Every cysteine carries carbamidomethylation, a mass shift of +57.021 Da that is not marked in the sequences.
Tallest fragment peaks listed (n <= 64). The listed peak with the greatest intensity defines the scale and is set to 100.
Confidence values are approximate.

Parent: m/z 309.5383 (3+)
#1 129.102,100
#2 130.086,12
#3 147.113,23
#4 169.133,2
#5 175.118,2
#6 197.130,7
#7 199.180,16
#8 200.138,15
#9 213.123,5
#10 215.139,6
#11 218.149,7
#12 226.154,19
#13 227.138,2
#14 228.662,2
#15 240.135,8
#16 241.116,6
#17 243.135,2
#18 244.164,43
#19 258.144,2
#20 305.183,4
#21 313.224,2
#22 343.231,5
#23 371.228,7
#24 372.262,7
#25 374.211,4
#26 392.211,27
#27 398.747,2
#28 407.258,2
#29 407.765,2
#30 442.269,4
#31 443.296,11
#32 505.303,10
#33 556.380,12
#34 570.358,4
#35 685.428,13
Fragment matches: 147.113 y1, 244.164 y2, 372.262 y3, 443.296 y4, 556.380 y5, 685.428 y6, 407.258 y7^2, 371.228 b3, 129.102 y1-18, 130.086 y1-17, 226.154 y2-18, 227.138 y2-17, 398.747 y7-17^2, 343.231 a3, 313.224 IAK internal
Proposed sequence: IKEIAKPK [confident, 99%]
Modifications: none
Chemical formula: C43H79N11O11
Monoisotopic mass: 925.5961 Da
Backbone bonds with an ion: 7 of 7
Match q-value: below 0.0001
Residues the ladder does not order: none

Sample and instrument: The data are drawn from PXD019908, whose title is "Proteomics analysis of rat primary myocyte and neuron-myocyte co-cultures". Origin (species): Rattus norvegicus. Proteolytic enzyme: trypsin. Tandem mass spectra were obtained on Q Exactive.